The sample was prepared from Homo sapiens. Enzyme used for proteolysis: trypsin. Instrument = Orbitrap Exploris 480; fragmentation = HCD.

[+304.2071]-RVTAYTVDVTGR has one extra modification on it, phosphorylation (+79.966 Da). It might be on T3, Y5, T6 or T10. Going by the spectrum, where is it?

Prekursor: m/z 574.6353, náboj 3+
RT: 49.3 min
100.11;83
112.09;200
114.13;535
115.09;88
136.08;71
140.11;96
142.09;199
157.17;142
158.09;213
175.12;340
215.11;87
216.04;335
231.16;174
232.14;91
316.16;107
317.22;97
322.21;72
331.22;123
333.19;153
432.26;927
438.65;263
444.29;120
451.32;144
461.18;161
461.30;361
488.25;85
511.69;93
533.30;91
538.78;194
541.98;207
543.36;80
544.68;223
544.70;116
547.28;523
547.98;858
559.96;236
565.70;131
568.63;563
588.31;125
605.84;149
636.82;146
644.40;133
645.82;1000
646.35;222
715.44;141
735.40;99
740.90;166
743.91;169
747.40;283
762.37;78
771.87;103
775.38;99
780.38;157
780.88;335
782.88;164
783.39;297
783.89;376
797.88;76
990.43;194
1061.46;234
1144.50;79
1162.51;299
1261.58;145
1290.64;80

It is Y5, and not T6, that fits b5++ at 488.25 and y7 at 747.40. Take b3++ at 331.22, y8 at 990.43 and y9 at 1061.46: this evidence fits Y5 and not T3. On the basis of y4 at 432.26, y5 at 547.28 and b8++ at 645.82, the site that fits is Y5, not T10. Modification site Y5, peptide [+304.2071]-RVTAY[+79.9663]TVDVTGR.

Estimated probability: 99%
Ion assignments: b8++ at 645.82, y4 at 432.26, parent-H2O+++ at 568.63, y5 at 547.28, y1 at 175.12, imm Y(ph) at 216.04, y10 at 1162.51, y7 at 747.40, y9 at 1061.46, y6 at 646.35, y1-NH3 at 158.09, parent-H3PO4+++ at 541.98, imm R-NH3 at 112.09, y8 at 990.43, b6++ at 538.78, b1++ at 231.16, y3 at 333.19, b8-H2O++ at 636.82, y11 at 1261.58, b4-NH3 at 715.44, b3-NH3 at 644.40, b7++ at 588.31, b3++ at 331.22, y3-NH3 at 316.16, y2 at 232.14, y2-NH3 at 215.11, b5++ at 488.25, b2-NH3 at 543.36, b8 at 1290.64, y10-H2O at 1144.50, b3-H2O++ at 322.21, imm Y at 136.08